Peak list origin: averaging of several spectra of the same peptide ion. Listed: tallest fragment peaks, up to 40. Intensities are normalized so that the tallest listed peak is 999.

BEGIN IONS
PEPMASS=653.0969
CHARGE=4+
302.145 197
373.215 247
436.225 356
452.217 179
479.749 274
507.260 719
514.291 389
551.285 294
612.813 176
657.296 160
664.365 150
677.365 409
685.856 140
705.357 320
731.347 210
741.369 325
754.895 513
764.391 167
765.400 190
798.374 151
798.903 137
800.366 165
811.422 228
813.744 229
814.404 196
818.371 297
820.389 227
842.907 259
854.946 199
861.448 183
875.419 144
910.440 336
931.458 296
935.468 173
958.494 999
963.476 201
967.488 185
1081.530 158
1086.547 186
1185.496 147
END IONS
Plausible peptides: {"AVPGFVLGC(cam)SLVSVHQPPSGLAGFGR": "99%"}
Formula: C118H185N33O32S | Monoisotopic mass: 2608.3584 Da | Matched intensity: 55% | Cleavages seen: 13 of 25 | Order not shown by the fragments: A1-V2, P3-L7, G8-C9, S13-H15, G20-L21, G23-R26
Peaks accounted for: 436.225 [y4], 507.260 [y5], 677.365 [y7], 764.391 [y8], 861.448 [y9], 958.494 [y10], 479.749 [y10++], 1086.547 [y11], 705.357 [y14++], 754.895 [y15++], 811.422 [y16++], 854.946 [y17++], 963.476 [y19++], 813.744 [y24+++], 302.145 [int. PGF], 452.217 [int. SVHQ], 514.291 [int. PGFVL]

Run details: Taxon: Zea mays. Precursors were fragmented using CID.